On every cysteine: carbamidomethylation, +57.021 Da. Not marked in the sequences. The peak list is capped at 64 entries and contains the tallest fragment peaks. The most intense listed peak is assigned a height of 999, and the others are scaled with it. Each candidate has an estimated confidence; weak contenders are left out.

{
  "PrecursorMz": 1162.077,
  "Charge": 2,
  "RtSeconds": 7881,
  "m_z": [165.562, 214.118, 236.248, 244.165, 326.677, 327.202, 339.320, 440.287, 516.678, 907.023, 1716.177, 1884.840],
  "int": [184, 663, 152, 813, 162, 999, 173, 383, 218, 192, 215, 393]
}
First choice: [+43.0058]-GLLLSCIEDKNPCIFFEPK
Est. probability: 40%
Measured neutral mass: 2322.139 Da
Labelled peaks: 244.165 (y2+), 214.118 (b2+), 327.202 (b3+), 440.287 (b4+)

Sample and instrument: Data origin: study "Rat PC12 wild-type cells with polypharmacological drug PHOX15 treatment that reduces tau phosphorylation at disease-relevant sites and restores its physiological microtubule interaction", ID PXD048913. Source species: Rattus norvegicus. Proteins were subjected to digestion with trypsin. Run on Q Exactive.